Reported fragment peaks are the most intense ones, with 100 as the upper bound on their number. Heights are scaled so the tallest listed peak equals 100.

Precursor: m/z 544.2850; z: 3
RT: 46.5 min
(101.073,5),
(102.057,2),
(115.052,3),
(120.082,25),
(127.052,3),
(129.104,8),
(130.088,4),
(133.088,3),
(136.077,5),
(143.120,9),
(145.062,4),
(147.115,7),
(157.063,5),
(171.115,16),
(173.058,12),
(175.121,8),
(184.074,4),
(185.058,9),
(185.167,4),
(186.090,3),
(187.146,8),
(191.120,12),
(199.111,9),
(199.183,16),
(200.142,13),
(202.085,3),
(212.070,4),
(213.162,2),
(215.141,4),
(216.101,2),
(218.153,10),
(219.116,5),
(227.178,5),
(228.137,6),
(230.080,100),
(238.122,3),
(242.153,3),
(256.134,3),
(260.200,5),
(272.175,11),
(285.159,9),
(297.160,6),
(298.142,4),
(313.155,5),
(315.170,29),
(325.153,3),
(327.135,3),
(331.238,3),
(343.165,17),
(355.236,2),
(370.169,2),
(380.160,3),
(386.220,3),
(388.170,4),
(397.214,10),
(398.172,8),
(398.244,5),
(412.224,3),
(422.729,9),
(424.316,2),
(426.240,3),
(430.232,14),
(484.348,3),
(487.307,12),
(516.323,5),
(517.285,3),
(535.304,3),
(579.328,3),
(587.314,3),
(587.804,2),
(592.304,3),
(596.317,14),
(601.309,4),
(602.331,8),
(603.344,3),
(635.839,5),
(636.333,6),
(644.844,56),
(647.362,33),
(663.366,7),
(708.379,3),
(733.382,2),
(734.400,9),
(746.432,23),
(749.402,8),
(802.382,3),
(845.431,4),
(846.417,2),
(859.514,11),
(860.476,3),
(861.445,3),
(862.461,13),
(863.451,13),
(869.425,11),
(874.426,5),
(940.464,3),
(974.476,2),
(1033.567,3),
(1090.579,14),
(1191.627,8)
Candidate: N[Deamidated]GGLPTGGLNFDSKPR (95%)
Elemental formula: C70H111N21O24
Explained intensity: 55%
Backbone bonds with an ion: 12 of 15
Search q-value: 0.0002
Observed mass: 1629.833 Da
Interpreted peaks:
y1+	175.121
y2+	272.175
y4+	487.307
y5+	602.331
y6+	749.402
y7+	863.451
y9++	517.285
y10+	1090.579
y11+	1191.627
y11++	596.317
y12++	644.844
b2+	173.058
b3+	230.080
b4+	343.165
y7-H2O+	845.431
y7-NH3+	846.417
y11-H2O++	587.314
y11-NH3++	587.804
y12-H2O++	635.839
y12-NH3++	636.333
b3-H2O+	212.070
b4-H2O+	325.153
a2+	145.062
a3+	202.085
a4+	315.170
internal GG	115.052
internal GL-CO	143.120
internal GL	171.115
internal PT	199.111
internal LN-CO	200.142
internal TGG	216.101
internal LN	228.137
internal PTG-H2O	238.122
internal PTG	256.134
internal GLN	285.159
internal PTGG	313.155
internal PTGGL	426.240
immonium F	120.082

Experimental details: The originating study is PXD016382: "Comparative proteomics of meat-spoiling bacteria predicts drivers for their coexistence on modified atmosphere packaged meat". Experimental condition: material: bacterial cells; medium: meat simulation medium; time: exponential growth phase. Cleavage enzyme: trypsin. Instrument: Q Exactive HF-X (fragmentation by HCD).